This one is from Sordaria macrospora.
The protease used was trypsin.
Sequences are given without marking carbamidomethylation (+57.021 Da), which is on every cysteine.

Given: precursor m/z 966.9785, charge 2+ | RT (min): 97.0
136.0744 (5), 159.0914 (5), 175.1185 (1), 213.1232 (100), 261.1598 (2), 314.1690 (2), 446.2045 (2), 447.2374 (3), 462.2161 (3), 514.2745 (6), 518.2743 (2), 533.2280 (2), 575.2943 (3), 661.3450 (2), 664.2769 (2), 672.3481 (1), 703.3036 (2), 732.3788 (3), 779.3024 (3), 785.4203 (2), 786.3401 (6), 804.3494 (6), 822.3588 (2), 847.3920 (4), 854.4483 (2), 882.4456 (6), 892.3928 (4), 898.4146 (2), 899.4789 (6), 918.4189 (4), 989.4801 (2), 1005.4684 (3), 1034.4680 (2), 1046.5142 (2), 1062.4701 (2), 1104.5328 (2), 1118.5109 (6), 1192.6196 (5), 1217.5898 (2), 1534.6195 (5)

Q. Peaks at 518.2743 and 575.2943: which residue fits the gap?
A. The gap equals 57.0200 and corresponds to glycine (G), which has a residue mass of 57.0215.

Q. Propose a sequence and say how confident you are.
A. IFWAGPLNPGSGFSTSTPP, 99%

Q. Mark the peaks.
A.
m/z 213.1232: y2
m/z 899.4789: b8
m/z 882.4456: b8-NH3
m/z 159.0914: immonium W
m/z 575.2943: b5
m/z 447.2374: b3
m/z 518.2743: b4
m/z 446.2045: PGSGF internal
m/z 314.1690: y3
m/z 785.4203: b7
m/z 261.1598: b2
m/z 1034.4680: y11
m/z 672.3481: b6